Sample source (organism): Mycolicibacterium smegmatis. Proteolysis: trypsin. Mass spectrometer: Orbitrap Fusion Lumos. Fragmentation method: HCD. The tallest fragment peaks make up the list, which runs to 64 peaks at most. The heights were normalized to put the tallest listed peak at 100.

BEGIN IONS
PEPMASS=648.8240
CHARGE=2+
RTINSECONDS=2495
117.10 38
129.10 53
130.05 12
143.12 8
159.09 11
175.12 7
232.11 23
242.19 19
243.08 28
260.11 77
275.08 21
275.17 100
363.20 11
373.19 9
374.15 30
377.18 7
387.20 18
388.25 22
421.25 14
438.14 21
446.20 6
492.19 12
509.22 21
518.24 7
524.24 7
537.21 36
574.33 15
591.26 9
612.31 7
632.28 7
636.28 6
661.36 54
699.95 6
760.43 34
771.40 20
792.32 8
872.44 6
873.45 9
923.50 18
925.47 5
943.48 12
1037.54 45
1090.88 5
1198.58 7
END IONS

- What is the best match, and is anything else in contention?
  * VC[+57.0215]NYVSWIKQ, probability 99%

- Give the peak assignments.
  275.17 (y2), 260.11 (b2), 661.36 (y5), 1037.54 (y8), 537.21 (b4), 760.43 (y6), 374.15 (b3), 232.11 (a2), 388.25 (y3), 438.14 (int. C[+57.0215]NY), 275.08 (int. C[+57.0215]N), 509.22 (a4), 242.19 (int. IK), 387.20 (int. SWI), 923.50 (y7), 574.33 (y4), 130.05 (y1-NH3), 159.09 (imm. W), 373.19 (int. VSW), 377.18 (int. NYV), 636.28 (b5)